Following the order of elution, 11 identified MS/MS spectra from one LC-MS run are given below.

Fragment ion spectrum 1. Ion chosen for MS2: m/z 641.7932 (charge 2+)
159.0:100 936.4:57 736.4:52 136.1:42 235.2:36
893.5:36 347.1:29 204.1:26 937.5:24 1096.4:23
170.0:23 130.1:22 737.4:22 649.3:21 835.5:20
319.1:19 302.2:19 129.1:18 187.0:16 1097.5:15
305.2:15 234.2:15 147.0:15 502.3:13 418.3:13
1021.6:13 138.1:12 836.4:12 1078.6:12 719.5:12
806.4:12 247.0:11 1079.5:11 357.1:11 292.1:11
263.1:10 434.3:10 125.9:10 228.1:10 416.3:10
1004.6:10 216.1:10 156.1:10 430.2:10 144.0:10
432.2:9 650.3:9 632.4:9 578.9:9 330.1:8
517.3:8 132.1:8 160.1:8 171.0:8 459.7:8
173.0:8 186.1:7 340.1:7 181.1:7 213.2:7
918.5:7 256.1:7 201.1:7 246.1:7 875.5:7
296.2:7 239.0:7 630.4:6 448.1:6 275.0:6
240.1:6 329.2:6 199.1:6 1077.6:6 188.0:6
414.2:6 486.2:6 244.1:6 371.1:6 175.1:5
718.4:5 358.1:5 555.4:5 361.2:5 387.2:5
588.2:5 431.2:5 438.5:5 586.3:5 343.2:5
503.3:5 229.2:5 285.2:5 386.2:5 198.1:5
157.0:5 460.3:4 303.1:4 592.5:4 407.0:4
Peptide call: WC(cam)TVSSQEASK
Estimated confidence: 99%
Alternative assignments: none found
Ion assignments:
129.1 y1-H2O
130.1 y1-NH3
147.0 y1
234.2 y2
305.2 y3
319.1 a2
329.2 b2-H2O
347.1 b2
418.3 y8^2+
430.2 b3-H2O
434.3 y4
448.1 b3
649.3 y6
650.3 y6 iso1
718.4 y7-H2O
736.4 y7
737.4 y7 iso1
835.5 y8
836.4 y8 iso1
918.5 y9-H2O
936.4 y9
937.5 y9 iso1
1096.4 y10
1097.5 y10 iso1

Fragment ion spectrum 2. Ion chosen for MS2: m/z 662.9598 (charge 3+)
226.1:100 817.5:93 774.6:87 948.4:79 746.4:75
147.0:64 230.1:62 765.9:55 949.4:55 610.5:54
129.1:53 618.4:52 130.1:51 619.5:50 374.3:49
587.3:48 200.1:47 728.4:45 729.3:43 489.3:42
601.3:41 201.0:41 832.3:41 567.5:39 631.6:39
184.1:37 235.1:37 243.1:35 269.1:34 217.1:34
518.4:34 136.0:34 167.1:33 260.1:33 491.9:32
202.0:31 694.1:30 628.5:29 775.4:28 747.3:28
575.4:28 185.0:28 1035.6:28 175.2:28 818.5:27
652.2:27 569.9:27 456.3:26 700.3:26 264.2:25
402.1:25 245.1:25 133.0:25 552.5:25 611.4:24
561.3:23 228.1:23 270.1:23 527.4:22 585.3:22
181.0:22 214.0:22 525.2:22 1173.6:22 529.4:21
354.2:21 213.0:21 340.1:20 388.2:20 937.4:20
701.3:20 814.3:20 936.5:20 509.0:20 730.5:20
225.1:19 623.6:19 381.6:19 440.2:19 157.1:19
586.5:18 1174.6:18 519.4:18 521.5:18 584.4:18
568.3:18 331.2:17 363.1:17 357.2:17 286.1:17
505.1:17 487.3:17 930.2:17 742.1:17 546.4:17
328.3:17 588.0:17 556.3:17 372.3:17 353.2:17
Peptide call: DENQNVNPQMAQEDAQR
Estimated confidence: 99%
Alternative assignments: none found
Ion assignments:
157.1 y1-H2O
175.2 y1
217.1 a2
245.1 b2
331.2 a3
357.2 y3-NH3
374.3 y3
456.3 b8^2+
487.3 b4
489.3 y4
587.3 y10^2+
601.3 b5
618.4 y5
694.1 y12^2+
700.3 b6
746.4 y6
747.3 y6 iso1
814.3 b7
817.5 y7
818.5 y7 iso1
936.5 y16^2+
948.4 y8
949.4 y8 iso1
1173.6 y10
1174.6 y10 iso1

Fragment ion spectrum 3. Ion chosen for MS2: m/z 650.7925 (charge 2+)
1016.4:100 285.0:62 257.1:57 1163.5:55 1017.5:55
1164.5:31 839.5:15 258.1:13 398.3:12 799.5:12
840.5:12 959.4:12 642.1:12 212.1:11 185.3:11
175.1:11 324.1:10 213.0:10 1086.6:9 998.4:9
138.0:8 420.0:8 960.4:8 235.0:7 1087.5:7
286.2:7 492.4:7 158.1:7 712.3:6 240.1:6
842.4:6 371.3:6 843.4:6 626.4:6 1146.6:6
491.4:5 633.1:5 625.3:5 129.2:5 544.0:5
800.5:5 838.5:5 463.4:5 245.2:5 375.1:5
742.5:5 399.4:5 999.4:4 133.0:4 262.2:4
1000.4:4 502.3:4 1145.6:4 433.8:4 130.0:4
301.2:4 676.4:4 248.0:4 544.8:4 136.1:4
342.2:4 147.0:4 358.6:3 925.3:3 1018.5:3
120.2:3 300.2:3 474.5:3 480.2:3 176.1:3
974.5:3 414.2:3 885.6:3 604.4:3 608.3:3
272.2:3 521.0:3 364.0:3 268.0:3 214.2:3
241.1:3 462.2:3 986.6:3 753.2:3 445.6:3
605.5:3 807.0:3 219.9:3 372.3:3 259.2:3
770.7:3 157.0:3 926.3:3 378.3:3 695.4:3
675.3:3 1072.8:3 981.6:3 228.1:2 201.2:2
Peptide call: HFGC(cam)SSYSISR
Estimated confidence: 99%
Alternative assignments: none found
Ion assignments:
120.2 immonium F
136.1 immonium Y
158.1 y1-NH3
175.1 y1
257.1 a2
262.2 y2
285.0 b2
324.1 b3-H2O
342.2 b3
462.2 y4
502.3 b4
608.3 y5-NH3
625.3 y5
642.1 prec-H2O^2+
676.4 b6
712.3 y6
799.5 y7
800.5 y7 iso1
839.5 b7
959.4 y8
960.4 y8 iso1
998.4 y9-H2O
1016.4 y9
1017.5 y9 iso1
1145.6 y10-H2O
1163.5 y10
1164.5 y10 iso1

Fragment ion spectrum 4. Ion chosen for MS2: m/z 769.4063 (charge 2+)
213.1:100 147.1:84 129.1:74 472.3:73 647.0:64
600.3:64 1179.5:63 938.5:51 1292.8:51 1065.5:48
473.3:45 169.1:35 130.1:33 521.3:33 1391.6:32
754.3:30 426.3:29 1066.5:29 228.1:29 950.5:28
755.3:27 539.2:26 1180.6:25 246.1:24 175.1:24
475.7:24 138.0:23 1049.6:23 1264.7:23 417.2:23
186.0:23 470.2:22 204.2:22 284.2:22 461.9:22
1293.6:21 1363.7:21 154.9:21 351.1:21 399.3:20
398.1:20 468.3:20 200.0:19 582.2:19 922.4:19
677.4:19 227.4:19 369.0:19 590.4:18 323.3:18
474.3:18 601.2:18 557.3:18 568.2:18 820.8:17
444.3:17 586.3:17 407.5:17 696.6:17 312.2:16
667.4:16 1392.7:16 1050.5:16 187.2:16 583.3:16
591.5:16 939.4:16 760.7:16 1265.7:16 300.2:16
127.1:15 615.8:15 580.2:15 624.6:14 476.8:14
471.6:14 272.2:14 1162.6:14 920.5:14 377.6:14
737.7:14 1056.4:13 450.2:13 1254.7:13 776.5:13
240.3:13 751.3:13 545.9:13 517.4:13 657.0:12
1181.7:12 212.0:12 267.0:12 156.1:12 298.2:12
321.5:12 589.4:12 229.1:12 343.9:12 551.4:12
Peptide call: AREDQPGPVDNLVK
Estimated confidence: 99%
Alternative assignments: none found
Ion assignments:
129.1 y1-H2O
147.1 y1
200.0 a2
228.1 b2
246.1 y2
444.3 a4
472.3 b4
600.3 b5
601.2 b5 iso1
647.0 b12^2+ or y12-H2O^2+
754.3 b7
920.5 y9-H2O
938.5 y9
939.4 y9 iso1
950.5 b9
1049.6 y10-NH3
1050.5 y10-NH3 iso1
1065.5 b10
1066.5 b10 iso1
1179.5 b11
1180.6 b11 iso1
1391.6 b13
1392.7 b13 iso1

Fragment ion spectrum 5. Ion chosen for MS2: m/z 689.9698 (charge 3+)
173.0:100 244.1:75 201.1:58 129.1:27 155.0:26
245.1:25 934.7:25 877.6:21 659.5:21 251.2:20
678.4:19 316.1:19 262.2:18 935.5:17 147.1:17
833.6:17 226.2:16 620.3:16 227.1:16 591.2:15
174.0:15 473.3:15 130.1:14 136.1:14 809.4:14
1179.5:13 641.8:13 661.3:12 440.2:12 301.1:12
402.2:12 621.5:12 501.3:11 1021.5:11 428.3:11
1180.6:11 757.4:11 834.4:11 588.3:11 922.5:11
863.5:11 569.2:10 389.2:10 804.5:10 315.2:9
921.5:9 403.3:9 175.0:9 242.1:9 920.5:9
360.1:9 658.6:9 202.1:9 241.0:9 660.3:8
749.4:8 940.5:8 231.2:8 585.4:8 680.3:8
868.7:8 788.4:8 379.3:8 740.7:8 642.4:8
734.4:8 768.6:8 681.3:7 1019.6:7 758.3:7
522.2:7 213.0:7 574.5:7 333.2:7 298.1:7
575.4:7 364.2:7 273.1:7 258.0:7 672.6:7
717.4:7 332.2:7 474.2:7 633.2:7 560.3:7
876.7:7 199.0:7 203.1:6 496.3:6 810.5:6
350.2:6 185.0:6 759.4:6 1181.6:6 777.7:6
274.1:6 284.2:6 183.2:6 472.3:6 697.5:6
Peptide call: AEDSGEYHC(cam)VYHFASAPK
Estimated confidence: 99%
Alternative assignments: none found
Ion assignments:
129.1 y1-H2O
136.1 immonium Y
147.1 y1
173.0 a2
183.2 b2-H2O
201.1 b2
226.2 y2-H2O
244.1 y2
315.2 y3
316.1 b3
379.3 y7^2+
402.2 y4
473.3 y5
620.3 y6
757.4 y7
833.6 y14^2+ or b14^2+
877.6 b15^2+
920.5 y8
934.7 y16^2+
1019.6 y9
1179.5 y10
1180.6 y10 iso1

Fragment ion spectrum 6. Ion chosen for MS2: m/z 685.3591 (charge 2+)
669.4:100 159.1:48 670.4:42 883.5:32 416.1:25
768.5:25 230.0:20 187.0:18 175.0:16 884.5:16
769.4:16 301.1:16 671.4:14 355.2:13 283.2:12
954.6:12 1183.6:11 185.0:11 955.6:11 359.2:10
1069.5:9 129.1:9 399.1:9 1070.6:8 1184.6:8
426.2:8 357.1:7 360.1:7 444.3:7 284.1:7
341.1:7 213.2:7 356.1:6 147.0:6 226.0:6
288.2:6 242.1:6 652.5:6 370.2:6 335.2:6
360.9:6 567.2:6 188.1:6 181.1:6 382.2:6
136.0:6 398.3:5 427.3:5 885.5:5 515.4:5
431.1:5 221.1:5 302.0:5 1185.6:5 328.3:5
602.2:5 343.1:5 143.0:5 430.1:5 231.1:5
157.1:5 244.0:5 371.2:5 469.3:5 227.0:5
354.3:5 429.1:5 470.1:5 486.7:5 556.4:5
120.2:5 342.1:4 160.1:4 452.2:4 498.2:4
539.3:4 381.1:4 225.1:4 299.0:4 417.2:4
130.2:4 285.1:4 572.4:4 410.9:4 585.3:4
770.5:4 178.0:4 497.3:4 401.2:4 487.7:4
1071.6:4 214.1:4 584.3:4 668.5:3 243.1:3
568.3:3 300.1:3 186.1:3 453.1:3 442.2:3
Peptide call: SVNDADVPQGVIR
Estimated confidence: 99%
Alternative assignments: none found
Ion assignments:
157.1 y1-H2O
159.1 a2
175.0 y1
187.0 b2
283.2 b3-H2O
288.2 y2
301.1 b3
370.2 y3-NH3
399.1 b4-NH3
416.1 b4
417.2 b4 iso1
426.2 y4-H2O
444.3 y4
572.4 y5
584.3 b6-H2O
585.3 b6-NH3
602.2 b6
669.4 y6
670.4 y6 iso1
768.5 y7
769.4 y7 iso1
883.5 y8
884.5 y8 iso1
954.6 y9
1069.5 y10
1183.6 y11
1184.6 y11 iso1

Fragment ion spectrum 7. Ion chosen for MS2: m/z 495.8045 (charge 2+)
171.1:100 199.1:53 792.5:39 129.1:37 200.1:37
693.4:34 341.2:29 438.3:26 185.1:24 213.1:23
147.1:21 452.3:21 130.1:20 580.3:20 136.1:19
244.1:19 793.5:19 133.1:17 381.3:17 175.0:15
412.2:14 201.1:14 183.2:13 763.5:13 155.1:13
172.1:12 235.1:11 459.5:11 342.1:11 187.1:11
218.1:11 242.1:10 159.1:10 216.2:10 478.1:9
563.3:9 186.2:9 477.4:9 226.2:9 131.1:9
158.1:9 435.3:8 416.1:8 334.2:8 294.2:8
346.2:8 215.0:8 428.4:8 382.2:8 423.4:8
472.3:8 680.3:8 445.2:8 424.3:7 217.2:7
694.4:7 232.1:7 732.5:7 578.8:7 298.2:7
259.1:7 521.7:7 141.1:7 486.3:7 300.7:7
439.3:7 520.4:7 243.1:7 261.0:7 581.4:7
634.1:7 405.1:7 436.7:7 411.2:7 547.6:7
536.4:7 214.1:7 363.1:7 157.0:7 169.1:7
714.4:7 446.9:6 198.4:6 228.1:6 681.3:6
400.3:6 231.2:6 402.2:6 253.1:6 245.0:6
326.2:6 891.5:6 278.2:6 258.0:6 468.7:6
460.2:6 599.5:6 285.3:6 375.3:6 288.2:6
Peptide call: VVVLQAYAK
Estimated confidence: 99%
Alternative assignments: none found
Ion assignments:
129.1 y1-H2O
136.1 immonium Y
147.1 y1
171.1 a2
199.1 b2
218.1 y2
298.2 b3
381.3 y3
452.3 y4
563.3 y5-NH3
580.3 y5
581.4 y5 iso1
693.4 y6
694.4 y6 iso1
792.5 y7
793.5 y7 iso1
891.5 y8

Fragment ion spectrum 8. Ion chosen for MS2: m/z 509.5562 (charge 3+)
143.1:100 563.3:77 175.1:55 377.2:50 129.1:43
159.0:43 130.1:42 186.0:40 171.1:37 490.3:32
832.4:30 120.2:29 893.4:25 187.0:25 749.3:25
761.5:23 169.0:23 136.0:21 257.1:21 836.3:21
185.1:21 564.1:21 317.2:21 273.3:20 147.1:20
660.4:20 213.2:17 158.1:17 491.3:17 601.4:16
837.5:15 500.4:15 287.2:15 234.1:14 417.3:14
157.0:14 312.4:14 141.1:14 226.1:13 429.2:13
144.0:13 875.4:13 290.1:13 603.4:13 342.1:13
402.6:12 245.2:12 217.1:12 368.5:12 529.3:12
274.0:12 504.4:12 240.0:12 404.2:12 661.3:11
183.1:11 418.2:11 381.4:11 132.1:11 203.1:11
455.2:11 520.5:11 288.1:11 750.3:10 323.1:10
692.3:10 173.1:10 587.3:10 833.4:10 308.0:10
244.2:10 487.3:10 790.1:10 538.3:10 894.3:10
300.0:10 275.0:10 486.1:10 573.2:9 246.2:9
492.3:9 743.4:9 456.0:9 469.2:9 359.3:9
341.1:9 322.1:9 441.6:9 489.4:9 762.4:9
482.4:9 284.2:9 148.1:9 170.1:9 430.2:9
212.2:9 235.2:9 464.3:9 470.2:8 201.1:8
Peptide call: AVSDNFGSGEWSDR
Estimated confidence: 99%
Alternative assignments: none found
Ion assignments:
143.1 a2
158.1 y1-NH3
159.0 immonium W
171.1 b2
175.1 y1
290.1 y2
377.2 y3
469.2 b5-H2O
487.3 b5
563.3 y4
564.1 y4 iso1
692.3 y5
749.3 y6
750.3 y6 iso1
836.3 y7
893.4 y8
894.3 y8 iso1

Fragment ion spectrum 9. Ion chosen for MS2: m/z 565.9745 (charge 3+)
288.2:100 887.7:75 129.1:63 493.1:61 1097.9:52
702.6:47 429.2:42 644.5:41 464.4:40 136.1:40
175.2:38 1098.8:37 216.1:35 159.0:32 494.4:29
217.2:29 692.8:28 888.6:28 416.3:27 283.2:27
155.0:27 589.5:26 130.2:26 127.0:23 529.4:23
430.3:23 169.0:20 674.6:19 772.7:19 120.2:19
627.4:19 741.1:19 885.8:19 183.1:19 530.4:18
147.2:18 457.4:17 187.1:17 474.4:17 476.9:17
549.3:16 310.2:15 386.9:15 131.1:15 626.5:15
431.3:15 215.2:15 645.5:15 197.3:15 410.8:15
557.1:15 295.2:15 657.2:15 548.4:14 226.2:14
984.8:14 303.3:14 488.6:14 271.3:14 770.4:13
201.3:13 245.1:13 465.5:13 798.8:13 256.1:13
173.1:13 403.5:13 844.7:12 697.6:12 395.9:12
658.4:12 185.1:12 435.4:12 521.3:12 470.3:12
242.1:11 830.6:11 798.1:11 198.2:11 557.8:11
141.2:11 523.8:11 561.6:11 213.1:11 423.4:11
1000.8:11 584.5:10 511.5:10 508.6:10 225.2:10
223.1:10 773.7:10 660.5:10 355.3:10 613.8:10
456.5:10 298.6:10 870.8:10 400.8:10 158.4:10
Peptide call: TGGPASKPDLQDILQR
Estimated confidence: 99%
Alternative assignments: none found
Ion assignments:
141.2 b2-H2O
159.0 b2
175.2 y1
216.1 b3
295.2 b4-H2O
303.3 y2
416.3 y3
529.4 y4
549.3 y9^2+
584.5 b12^2+
626.5 y5-H2O
627.4 y5-NH3
644.5 y5
645.5 y5 iso1
697.6 b14^2+
741.1 y13^2+
798.1 y15^2+
1097.9 y9
1098.8 y9 iso1

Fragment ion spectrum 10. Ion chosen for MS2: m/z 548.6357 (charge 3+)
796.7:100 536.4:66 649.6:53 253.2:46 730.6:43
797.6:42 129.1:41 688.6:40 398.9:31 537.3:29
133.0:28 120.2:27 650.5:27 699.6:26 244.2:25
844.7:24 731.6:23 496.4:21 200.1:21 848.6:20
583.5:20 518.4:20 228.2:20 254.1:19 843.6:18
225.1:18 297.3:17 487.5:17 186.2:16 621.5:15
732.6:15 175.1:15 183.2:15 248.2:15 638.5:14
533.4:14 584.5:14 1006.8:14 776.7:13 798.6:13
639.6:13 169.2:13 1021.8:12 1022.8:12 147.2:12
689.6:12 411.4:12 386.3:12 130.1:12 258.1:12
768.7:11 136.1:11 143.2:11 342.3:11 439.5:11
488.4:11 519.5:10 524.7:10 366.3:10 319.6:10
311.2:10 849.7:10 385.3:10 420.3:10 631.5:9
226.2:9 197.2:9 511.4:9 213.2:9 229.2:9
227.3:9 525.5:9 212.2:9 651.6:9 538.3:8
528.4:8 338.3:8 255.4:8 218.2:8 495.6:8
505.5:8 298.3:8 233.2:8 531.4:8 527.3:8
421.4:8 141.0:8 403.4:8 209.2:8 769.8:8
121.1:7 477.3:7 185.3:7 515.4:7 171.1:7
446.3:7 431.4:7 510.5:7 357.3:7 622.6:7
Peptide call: NLNPAQPLPPDLQAR
Estimated confidence: 99%
Alternative assignments: none found
Ion assignments:
175.1 y1
228.2 b2
342.3 b3
357.3 y3-NH3
398.9 y7^2+
439.5 b4
446.3 y8-H2O^2+
487.5 y4
510.5 b5
638.5 b6
699.6 y6
796.7 y7
797.6 y7 iso1
848.6 b8
849.7 b8 iso1
1006.8 y9

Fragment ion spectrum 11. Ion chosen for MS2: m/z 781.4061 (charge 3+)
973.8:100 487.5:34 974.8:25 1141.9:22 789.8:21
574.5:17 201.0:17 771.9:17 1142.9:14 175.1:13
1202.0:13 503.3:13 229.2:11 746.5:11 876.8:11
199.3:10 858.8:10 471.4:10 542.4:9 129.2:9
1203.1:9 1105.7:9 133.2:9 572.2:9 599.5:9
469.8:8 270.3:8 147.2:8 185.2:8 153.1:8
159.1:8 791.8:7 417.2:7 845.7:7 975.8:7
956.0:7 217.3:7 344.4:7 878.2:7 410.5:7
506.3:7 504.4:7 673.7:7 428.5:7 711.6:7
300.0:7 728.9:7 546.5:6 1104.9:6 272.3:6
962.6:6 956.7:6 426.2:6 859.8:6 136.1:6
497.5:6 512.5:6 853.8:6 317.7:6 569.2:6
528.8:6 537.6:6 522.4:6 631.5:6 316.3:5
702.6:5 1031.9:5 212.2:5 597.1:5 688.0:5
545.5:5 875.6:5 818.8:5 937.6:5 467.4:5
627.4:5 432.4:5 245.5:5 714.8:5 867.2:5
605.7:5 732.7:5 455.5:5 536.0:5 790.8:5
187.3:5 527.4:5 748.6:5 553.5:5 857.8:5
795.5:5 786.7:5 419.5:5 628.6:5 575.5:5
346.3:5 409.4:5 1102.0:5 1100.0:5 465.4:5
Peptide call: KLWPFVSDPAPMPSSQAAVSAR
Estimated confidence: 99%
Alternative assignments: none found
Ion assignments:
410.5 b3-H2O
428.5 b3
432.4 y4
487.5 b8^2+ or y10^2+
574.5 y6
575.5 y6 iso1
702.6 y7
771.9 b6
786.7 y16^2+
789.8 y8
790.8 y8 iso1
858.8 b7
876.8 y9
973.8 y10 or b8
1104.9 y11
1141.9 b10
1142.9 b10 iso1
1202.0 y12
1203.1 y12 iso1

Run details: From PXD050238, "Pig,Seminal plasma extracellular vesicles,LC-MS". Origin (species): Sus scrofa domesticus. Recorded for this sample: strain: Yorkshire; material: seminal plasma extracellular vesicles; extract: ultracentrifugation-isolated vesicles, urea lysis, FASP trypsin digest. Protease: trypsin. Measured on Orbitrap Fusion (HCD). Fragments were measured at unit resolution, so match them within 0.5 m/z.